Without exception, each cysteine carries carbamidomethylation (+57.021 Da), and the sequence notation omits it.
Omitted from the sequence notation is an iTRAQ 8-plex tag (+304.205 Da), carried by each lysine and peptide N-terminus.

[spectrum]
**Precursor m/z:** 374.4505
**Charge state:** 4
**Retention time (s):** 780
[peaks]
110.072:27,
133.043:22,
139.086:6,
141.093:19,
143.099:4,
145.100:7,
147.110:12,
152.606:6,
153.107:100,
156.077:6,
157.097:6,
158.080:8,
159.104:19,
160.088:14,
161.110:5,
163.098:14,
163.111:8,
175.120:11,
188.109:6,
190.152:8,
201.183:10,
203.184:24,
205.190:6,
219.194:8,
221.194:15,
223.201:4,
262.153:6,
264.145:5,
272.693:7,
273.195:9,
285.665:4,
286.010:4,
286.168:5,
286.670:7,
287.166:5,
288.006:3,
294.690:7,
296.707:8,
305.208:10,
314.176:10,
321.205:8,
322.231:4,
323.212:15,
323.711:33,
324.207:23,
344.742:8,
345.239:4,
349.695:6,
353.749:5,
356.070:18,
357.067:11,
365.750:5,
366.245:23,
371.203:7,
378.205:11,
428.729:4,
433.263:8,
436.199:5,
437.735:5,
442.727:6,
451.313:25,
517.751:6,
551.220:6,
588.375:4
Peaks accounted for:
| m/z | ion |
|---|---|
| 110.072 | Imm-H |
| 451.313 | y(1) |
| 133.043 | Imm-C(cam) |
| 378.205 | b(5)^2 |
| 305.208 | whole tag |
| 314.176 | b(3)^2 |
| 433.263 | b(1) |
| 349.695 | b(4)^2 |
| 442.727 | b(6)^2 |
| 285.665 | b(2)^2 |
Rank 1: QHGAGECK
How sure: 80%
Precursor neutral mass: 1493.773 Da

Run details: The sample under study is from Penaeus vannamei. Sample conditions: material: hepatopancreas; treatment: white spot syndrome virus infection; time: 12 h post infection. Proteolysis: trypsin. What were the spectra measured on? Q Exactive HF.